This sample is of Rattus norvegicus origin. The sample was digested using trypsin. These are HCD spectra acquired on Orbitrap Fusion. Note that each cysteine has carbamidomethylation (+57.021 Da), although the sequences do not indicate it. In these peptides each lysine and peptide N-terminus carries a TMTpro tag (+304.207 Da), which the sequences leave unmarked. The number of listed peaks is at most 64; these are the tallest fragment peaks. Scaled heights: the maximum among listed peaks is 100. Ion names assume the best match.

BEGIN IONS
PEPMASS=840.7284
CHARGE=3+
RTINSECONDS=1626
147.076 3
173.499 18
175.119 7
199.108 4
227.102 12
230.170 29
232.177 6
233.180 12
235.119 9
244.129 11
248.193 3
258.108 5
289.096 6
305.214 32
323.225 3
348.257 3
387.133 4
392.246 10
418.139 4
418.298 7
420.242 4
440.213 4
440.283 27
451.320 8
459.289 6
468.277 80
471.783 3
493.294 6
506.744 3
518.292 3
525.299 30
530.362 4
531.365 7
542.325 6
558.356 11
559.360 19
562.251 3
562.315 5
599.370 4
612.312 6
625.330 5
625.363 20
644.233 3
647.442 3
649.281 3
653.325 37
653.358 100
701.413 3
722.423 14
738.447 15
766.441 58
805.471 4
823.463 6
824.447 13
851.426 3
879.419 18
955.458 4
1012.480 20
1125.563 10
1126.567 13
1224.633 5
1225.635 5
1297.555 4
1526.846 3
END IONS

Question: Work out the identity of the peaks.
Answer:
175.119	y_1
305.214	intact tag
392.246	b_1
493.294	b_2
506.744	y_9 2+
518.292	y_4
625.330	a_3
653.325	b_3
851.426	a_5
879.419	b_5
955.458	y_8
1012.480	y_9
1125.563	y_10
1126.567	y_10 13C
1224.633	y_11
1225.635	y_11 13C

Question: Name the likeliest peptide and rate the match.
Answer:
1) STCPECQEVIGGENHTLER (prob. 0.99)